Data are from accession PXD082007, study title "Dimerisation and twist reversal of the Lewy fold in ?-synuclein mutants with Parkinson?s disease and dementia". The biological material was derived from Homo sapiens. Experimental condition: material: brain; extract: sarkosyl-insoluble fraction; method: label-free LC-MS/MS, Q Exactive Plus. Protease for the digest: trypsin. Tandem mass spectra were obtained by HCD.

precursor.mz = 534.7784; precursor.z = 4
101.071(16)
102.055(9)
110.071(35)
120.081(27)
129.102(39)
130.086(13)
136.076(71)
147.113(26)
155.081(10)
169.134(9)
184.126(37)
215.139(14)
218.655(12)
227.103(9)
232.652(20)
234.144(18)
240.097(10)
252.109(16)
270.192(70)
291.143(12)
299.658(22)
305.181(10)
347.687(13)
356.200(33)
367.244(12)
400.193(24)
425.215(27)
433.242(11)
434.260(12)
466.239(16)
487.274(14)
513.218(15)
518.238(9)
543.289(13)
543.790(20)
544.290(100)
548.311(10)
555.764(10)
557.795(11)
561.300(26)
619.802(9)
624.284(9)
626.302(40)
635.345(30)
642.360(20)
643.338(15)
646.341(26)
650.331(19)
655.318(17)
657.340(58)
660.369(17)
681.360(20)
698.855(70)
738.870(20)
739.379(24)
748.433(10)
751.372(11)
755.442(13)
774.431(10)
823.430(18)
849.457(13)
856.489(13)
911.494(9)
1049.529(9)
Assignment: RIPPPFQHNPEYVQQASK
How sure: 99%
PTMs: none | Chemical formula: C97H146N28O27 | Calculated monoisotopic mass: 2135.0912 Da | Share of listed intensity explained: 55% | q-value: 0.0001 | Organism: Homo sapiens | Neutral mass: 2135.084 Da
Fragment ions: {"101.071": "imm(Q)", "102.055": "imm(E)", "110.071": "imm(H)", "120.081": "imm(F)", "129.102": "y1-H2O", "130.086": "y1-NH3", "136.076": "imm(Y)", "147.113": "y1", "184.126": "b3++", "227.103": "PE internal", "232.652": "b4++", "234.144": "y2", "252.109": "HN internal", "270.192": "b2", "305.181": "y3", "367.244": "b3", "433.242": "y4", "487.274": "b8++", "543.289": "y5-H2O", "544.290": "b9++", "561.300": "y5", "624.284": "PFQHN internal", "642.360": "y6-H2O", "643.338": "y6-NH3", "657.340": "b11++", "660.369": "y6", "738.870": "b12++", "823.430": "y7", "1049.529": "y9"}